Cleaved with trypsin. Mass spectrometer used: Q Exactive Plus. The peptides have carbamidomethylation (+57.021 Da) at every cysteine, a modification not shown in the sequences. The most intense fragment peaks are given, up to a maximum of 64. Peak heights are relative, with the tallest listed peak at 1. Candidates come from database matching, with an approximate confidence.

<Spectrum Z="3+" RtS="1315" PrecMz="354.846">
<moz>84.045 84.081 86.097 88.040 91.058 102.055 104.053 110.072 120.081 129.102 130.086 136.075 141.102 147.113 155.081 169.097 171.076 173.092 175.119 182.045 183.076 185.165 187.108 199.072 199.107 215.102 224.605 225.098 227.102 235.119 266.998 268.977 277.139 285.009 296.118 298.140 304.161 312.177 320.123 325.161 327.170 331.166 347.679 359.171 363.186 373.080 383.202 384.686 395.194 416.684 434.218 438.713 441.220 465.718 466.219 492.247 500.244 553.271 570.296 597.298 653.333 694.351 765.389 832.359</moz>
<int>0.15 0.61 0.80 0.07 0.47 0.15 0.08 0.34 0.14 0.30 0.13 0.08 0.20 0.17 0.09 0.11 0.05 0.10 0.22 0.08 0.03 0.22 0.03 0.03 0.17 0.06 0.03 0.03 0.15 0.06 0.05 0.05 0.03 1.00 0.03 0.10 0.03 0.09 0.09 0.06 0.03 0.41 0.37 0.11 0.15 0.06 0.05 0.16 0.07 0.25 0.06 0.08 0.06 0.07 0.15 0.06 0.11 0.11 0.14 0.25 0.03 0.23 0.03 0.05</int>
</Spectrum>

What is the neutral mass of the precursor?
Using (m/z − 1.00728) × 3, the mass is 1061.516 Da.

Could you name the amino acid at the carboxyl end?
Residue: lysine (K).

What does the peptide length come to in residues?
Residue count: 10.

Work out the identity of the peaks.
84.045 [E-H2O immonium] | 84.081 [K-NH3 immonium] | 102.055 [E immonium] | 110.072 [H immonium] | 129.102 [y1-H2O+] | 130.086 [y1-NH3+] | 141.102 [a2+] | 147.113 [y1+] | 169.097 [b2+] | 173.092 [y3-H2O++] | 298.140 [b3+] | 331.166 [y9+++] | 347.679 [y6++] | 363.186 [y3+] | 395.194 [internal PEAP] | 438.713 [y8-H2O++] | 492.247 [internal PEAPP] | 500.244 [y4+] | 597.298 [y5+] | 694.351 [y6+] | 765.389 [y7+]

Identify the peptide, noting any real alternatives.
APEAPPHSEK
Chance of being right: 99%